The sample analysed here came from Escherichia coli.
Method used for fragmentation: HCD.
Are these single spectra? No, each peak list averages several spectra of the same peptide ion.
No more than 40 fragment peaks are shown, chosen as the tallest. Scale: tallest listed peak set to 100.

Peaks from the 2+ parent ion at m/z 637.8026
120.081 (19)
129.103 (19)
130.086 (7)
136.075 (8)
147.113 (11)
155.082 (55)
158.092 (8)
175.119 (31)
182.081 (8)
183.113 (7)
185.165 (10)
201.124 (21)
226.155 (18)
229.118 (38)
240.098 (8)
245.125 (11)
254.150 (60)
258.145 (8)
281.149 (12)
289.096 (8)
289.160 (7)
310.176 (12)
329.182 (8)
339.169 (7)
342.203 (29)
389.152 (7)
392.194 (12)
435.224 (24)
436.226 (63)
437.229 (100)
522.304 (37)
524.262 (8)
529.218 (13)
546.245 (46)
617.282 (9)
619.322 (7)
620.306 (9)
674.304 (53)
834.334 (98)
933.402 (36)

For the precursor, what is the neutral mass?
It is 1273.591 Da, since (m/z − 1.00728) × 2 gives that value.

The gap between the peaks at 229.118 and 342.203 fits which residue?
For a gap of 113.085, the match is leucine or isoleucine (L/I), with residue mass 113.084.

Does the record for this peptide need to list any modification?
Yes (carbamidomethylation on C5 and carbamidomethylation on C10).

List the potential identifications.
LDIVC(cam)GAPNC(cam)R
Confidence: 99%

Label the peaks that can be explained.
y1-NH3: 158.092
y1: 175.119
a2: 201.124
b2: 229.118
internal C(cam)GA: 289.096
b3: 342.203
y4-NH3: 529.218
y4: 546.245
y5: 617.282
y6: 674.304
y7: 834.334
y8: 933.402

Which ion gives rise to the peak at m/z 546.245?
Ion y4 is the peak at m/z 546.245: the last 4 residues (PNCR), charge 1+.

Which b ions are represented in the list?
b2 and b3.